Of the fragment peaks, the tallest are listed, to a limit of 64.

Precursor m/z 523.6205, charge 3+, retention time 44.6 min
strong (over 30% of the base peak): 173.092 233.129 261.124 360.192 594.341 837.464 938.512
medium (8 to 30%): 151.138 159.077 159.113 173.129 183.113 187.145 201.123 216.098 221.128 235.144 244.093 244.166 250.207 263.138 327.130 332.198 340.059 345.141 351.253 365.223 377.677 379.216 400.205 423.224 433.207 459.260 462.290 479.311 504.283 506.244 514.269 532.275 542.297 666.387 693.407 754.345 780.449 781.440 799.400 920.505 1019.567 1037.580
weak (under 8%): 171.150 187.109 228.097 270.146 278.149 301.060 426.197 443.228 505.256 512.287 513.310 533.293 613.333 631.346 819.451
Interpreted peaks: internal-PYV (360.192), y5 (594.341), y8 (837.464), b2 (173.092), y9 (938.512), b5 (532.275), y6 (693.407), b5-H2O (514.269), y7 (780.449), y1 (151.138), internal-PYVV (459.260), y4 (479.311), y3 (351.253), y9-H2O (920.505), b4 (433.207), internal-DQT-H2O (327.130), y10 (1037.580), internal-DQT (345.141), y4-NH3 (462.290), a5 (504.283), y2 (250.207), y10-H2O (1019.567), b6 (631.346), b6-H2O (613.333), y8-H2O (819.451), b3 (270.146)
Candidate sequences:
  TAPYVVTGSVDQTVK[Label:2H(4)] (99%)
Formula: C69H109[2H]4N17O24
Bonds covered: 13 of 14
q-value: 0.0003
Source protein: Platelet-activating factor acetylhydrolase IB subunit beta (PAFAH1B1, P43034)
Neutral mass: 1567.840 Da

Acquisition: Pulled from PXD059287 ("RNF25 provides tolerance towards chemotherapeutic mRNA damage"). Sample organism: Homo sapiens. Sample details: strain: HAP1; material: cells; dose: 5 µM; time: 4 hours; extract: diGly (ubiquitin remnant) peptide enrichment. The sample was digested using trypsin. The instrument in this experiment was Q Exactive Plus; ions were fragmented by HCD.